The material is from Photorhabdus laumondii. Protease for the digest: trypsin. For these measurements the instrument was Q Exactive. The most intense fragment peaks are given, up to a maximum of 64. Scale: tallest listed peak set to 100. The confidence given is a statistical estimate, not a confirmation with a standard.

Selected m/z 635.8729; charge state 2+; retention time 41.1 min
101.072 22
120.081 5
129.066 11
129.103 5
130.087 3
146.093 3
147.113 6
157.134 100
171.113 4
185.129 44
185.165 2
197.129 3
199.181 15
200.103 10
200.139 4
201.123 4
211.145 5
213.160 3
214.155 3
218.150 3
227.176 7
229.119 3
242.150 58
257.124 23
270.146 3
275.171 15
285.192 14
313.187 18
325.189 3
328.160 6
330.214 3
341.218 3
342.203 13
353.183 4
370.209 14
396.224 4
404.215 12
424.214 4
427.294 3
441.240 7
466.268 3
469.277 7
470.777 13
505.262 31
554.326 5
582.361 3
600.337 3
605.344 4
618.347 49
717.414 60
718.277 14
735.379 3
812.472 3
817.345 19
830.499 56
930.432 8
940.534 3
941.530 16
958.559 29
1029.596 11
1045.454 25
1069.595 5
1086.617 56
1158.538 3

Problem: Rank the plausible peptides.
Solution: {"ALGAQLVLTEGAK": "99%"}

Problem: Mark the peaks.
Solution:
immonium Q 101.072
int GA 129.066
y1-H2O 129.103
y1-NH3 130.087
y1 147.113
a2 157.134
int LG 171.113
b2 185.129
int LV-CO 185.165
int AQ 200.103
y2-H2O 200.139
y2-NH3 201.123
int LV 213.160
a3 214.155
y2 218.150
b3 242.150
int GAQ 257.124
y3 275.171
a4 285.192
b4 313.187
int QLV 341.218
int LGAQ 370.209
y4 404.215
int LVLT 427.294
y9-H2O++ 470.777
y5 505.262
b6 554.326
y6 618.347
y7 717.414
y8 830.499
y9-NH3 941.530
y9 958.559
y10 1029.596
y11-NH3 1069.595
y11 1086.617

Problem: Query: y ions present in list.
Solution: y1, y2, y3, y4, y5, y6, y7, y8, y9, y10 and y11.

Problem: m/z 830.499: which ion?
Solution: At m/z 830.499 the ion is y8, which denotes the last 8 residues (LVLTEGAK), charge 1+.

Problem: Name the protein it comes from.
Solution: Cysteine synthase (cysK, A0A6L9JIC4), residues 106 to 118.

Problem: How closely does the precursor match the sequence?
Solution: Expected m/z 635.8719; deviation +1.6 ppm.